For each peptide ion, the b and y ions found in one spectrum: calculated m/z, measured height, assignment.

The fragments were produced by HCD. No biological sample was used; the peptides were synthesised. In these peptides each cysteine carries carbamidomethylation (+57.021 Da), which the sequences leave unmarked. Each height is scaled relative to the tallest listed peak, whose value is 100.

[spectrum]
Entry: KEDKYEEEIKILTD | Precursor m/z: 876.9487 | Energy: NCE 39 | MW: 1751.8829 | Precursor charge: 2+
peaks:
> 134.04 7 "y1"
> 235.09 100 "y2"
> 258.14 29 "b2"
> 373.17 86 "b3"
> 501.27 50 "b4"
> 526.23 21 "b8^2+"
> 589.36 14 "y5"
> 646.82 14 "b10^2+"
> 664.33 21 "b5"
> 703.36 14 "b11^2+"
> 793.37 36 "b6"
> 922.42 36 "b7"
> 1051.46 93 "b8"
> 1164.54 86 "b9"
> 1292.64 7 "b10"

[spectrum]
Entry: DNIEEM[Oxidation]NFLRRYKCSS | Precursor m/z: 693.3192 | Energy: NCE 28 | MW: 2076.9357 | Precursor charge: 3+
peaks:
> 106.05 2 "y1"
> 193.08 4 "y2"
> 230.08 58 "b2"
> 343.16 7 "b3"
> 353.11 2 "y3"
> 472.20 2 "b4"
> 665.84 5 "y10^2+"
> 739.36 9 "y11^2+"
> 803.88 34 "y12^2+"
> 863.42 3 "b13^2+"
> 868.40 100 "y13^2+"
> 924.94 44 "y14^2+"
> 956.47 2 "y7"
> 986.95 2 "b15^2+"

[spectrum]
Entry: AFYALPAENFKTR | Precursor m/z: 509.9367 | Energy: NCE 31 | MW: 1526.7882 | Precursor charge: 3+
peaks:
> 175.12 7 "y1"
> 219.11 12 "b2"
> 276.17 3 "y2"
> 382.18 8 "b3"
> 397.71 2 "y6^2+"
> 404.26 1 "y3"
> 433.23 5 "y7^2+"
> 453.21 3 "b4"
> 481.76 100 "y8^2+"
> 538.30 21 "y9^2+"
> 551.33 2 "y4"
> 573.82 6 "y10^2+"
> 655.35 6 "y11^2+"
> 665.37 6 "y5"
> 794.42 6 "y6"
> 865.45 8 "y7"
> 962.51 25 "y8"
> 1075.59 1 "y9"